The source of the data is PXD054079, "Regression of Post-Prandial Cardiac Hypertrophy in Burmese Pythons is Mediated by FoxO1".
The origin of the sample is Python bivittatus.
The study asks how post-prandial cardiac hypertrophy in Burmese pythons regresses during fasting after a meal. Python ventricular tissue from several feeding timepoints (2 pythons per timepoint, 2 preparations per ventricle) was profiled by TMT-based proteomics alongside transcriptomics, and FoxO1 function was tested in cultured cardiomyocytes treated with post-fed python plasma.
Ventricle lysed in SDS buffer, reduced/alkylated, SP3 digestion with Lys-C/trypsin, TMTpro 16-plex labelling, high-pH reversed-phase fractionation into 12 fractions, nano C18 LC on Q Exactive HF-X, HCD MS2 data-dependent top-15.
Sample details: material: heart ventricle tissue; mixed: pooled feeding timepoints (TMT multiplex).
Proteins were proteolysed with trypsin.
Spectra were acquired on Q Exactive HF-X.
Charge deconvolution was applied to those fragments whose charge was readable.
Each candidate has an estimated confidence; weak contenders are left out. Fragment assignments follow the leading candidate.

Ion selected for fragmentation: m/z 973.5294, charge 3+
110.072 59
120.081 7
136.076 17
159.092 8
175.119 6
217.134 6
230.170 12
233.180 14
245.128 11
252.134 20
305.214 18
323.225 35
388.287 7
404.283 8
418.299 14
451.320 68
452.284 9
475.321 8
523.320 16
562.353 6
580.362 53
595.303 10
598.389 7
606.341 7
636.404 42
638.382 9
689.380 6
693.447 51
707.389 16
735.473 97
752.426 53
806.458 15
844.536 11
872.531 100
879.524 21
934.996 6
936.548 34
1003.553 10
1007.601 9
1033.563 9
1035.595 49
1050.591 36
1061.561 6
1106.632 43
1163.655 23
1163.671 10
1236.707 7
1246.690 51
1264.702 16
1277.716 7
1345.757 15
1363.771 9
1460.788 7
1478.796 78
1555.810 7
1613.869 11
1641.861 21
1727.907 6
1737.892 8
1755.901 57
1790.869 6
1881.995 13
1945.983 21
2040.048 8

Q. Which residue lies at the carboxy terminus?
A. That is lysine (K).

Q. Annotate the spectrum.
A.
451.320: y1
580.362: y2
693.447: y3
879.524: y4
936.548: y5
1050.591: y6
1163.671: y7
1277.716: y8
1555.810: y10
452.284: b1
523.320: b2
636.404: b3
735.473: b4
872.531: b5
1035.595: b6
1106.632: b7
1163.655: b8
1264.702: b9
1363.771: b10
1478.796: b11
1641.861: b12
1755.901: b13
934.996: b14(2+)
2040.048: b16
562.353: y2-H2O
1033.563: y6-NH3
1246.690: b9-H2O
1345.757: b10-H2O
1460.788: b11-H2O
1737.892: b13-H2O
844.536: a5
1007.601: a6
1236.707: a9
1613.869: a12
1727.907: a13
110.072: H immonium
120.081: F immonium
136.076: Y immonium
159.092: W immonium
305.214: tag ion

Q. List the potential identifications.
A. (tmtpro)-FALVHYAGTVDYNINGWLEK(tmtpro) (99%)

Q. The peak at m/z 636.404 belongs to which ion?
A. That's b3 at m/z 636.404, in other words the first 3 residues (FAL), charge 1+.

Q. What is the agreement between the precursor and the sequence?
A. The m/z should be 973.5281 in theory, so the error is +1.4 ppm.

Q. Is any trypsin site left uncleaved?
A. None.